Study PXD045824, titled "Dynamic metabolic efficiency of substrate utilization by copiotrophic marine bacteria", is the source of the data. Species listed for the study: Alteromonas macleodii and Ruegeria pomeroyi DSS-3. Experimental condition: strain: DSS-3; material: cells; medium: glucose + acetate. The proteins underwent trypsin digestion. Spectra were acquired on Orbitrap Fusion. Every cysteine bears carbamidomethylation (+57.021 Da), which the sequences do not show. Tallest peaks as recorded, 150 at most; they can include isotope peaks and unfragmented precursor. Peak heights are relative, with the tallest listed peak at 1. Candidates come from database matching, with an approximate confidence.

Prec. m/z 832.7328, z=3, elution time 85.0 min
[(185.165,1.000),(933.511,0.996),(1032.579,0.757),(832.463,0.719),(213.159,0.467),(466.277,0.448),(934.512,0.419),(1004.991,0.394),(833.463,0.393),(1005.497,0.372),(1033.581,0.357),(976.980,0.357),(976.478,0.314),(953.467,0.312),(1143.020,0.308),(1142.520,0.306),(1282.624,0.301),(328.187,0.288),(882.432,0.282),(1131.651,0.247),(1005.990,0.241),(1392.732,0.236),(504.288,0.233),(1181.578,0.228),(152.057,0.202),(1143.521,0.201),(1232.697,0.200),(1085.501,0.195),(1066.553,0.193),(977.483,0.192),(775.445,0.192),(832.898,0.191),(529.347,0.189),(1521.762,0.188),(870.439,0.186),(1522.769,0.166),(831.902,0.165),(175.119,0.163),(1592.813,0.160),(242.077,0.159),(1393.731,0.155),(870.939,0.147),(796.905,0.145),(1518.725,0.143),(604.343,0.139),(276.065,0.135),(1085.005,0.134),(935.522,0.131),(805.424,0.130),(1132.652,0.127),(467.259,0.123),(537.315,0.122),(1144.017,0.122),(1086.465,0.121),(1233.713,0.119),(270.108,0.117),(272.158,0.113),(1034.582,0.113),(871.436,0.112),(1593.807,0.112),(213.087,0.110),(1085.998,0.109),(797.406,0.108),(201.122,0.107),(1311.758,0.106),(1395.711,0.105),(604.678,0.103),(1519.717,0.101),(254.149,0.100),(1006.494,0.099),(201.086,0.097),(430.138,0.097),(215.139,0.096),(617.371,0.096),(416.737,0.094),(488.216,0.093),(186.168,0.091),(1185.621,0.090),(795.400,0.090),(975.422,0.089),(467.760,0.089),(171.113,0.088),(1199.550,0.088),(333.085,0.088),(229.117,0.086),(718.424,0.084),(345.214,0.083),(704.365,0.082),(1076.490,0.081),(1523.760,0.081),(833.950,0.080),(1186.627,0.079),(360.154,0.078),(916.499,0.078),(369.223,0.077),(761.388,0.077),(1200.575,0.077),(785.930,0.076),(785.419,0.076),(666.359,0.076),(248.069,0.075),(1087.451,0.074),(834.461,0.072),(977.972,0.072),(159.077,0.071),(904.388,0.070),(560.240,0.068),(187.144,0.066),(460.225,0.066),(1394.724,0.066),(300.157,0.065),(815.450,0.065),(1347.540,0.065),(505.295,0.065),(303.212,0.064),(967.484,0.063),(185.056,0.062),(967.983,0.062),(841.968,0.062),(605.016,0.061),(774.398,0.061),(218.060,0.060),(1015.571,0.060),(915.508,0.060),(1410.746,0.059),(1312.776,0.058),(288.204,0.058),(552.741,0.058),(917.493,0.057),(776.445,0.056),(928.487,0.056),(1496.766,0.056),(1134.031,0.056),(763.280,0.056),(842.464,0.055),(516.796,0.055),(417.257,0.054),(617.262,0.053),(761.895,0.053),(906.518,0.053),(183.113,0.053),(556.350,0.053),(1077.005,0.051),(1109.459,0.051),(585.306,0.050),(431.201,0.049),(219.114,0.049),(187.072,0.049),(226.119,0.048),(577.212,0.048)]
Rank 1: VLDCGPDFAECTVVTGGTISNRK (near certain, 99%)
Formula: C104H170N30O37S2
Mass error: -0.8 ppm
Matched intensity: 64%
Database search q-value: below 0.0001
Protein: Pyruvate kinase (pyk, Q5LMG3)
Location: 135-157
Taxon: Ruegeria pomeroyi
Measured neutral mass: 2495.177 Da
Fragment annotation: 159.077: internal TG, 183.113: internal TV-H2O, 185.165: a2, 186.168: a2 isotope, 187.144: internal TI-CO, 201.086: internal AE, 201.122: internal TV, 213.087: internal PD, 213.159: b2, 215.139: internal TI, 218.060: internal CG, 219.114: internal FA, 229.117: internal LD, 248.069: internal DC-CO, 254.149: internal GTI-H2O, 270.108: internal GPD, 272.158: internal GTI, 276.065: internal DC, 303.212: y2, 328.187: b3, 333.085: internal DCG, 360.154: internal PDF, 416.737: y8++, 417.257: y3, 430.138: internal DCGP, 460.225: a4, 467.259: y9++, 467.760: y9++ isotope, 488.216: b4, 504.288: y4, 505.295: y4 isotope, 516.796: y10++, 617.371: y5, 718.424: y6, 761.388: y14++, 761.895: y14++ isotope, 775.445: y7, 776.445: y7 isotope, 796.905: y15++, 797.406: y15++ isotope, 870.439: y16++, 870.939: y16++ isotope, 871.436: y16++ 2nd isotope, 904.388: b8, 915.508: y9-H2O, 933.511: y9, 934.512: y9 isotope, 935.522: y9 2nd isotope, 967.484: y18-H2O++, 967.983: y18-H2O++ isotope, 975.422: b9, 976.478: y18++, 976.980: y18++ isotope, 977.483: y18++ 2nd isotope, 1004.991: y19++, 1005.497: y19++ isotope, 1005.990: y19++ 2nd isotope, 1006.494: y19++ 3rd isotope, 1032.579: y10, 1033.581: y10 isotope, 1034.582: y10 2nd isotope, 1076.490: y20-NH3++, 1085.005: y20++, 1085.501: y20++ isotope, 1085.998: y20++ 2nd isotope, 1086.465: b10-H2O, 1131.651: y11, 1132.652: y11 isotope, 1142.520: y21++, 1143.020: y21++ isotope, 1143.521: y21++ 2nd isotope, 1144.017: y21++ 3rd isotope, 1232.697: y12, 1347.540: b12-H2O, 1392.732: y13, 1393.731: y13 isotope, 1394.724: y13 2nd isotope, 1521.762: y14, 1522.769: y14 isotope, 1523.760: y14 2nd isotope, 1592.813: y15, 1593.807: y15 isotope